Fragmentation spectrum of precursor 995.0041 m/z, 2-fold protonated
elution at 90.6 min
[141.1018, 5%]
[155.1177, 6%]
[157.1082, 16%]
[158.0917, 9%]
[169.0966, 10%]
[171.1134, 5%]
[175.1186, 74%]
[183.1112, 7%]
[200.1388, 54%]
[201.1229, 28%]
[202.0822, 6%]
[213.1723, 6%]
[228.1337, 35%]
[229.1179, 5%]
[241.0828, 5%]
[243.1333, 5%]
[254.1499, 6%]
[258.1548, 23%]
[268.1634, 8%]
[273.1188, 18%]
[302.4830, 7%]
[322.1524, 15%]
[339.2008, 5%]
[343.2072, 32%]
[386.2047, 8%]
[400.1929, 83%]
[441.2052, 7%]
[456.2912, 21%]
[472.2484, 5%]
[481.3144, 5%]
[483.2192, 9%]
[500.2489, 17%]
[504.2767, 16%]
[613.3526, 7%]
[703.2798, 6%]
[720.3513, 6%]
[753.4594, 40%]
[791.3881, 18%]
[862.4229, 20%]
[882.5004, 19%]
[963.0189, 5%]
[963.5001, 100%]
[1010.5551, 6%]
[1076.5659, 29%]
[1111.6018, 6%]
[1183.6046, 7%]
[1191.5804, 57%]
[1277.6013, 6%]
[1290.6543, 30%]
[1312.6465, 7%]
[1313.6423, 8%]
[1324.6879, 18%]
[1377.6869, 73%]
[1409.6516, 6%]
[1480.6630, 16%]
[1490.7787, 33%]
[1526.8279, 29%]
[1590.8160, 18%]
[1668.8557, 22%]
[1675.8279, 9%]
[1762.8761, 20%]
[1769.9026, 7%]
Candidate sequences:
  RQDGLTGENLVELLEM(ox)R, 90%
Elemental formula: C82H141N25O30S; Error: -3.0 ppm; Intensity explained: 20%; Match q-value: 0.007; Observed mass: 1987.994 Da
Identified fragments:
- y1-H2O, 157.1082
- y1-NH3, 158.0917
- y1, 175.1186
- y2-CH4SO, 258.1548
- y2, 322.1524
- b3, 400.1929
- b11, 1183.6046
- b12, 1312.6465
- b12 13C, 1313.6423
Probable second peptide in the scan: NISGGALSVDLTAATDTLDR, charge 2, m/z 995.51; its peaks: b2 228.1337, b6 500.2489, y4 504.2767, y6 720.3513, y7 791.3881, y8 862.4229, y11 1191.5804, y12 1290.6543, y13 1377.6869, y18 1762.8761

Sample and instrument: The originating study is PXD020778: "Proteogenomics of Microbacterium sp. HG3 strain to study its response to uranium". The biological material was derived from Microbacterium sp. Experimental condition: strain: HG3. Protease: trypsin. Run on Q Exactive HF.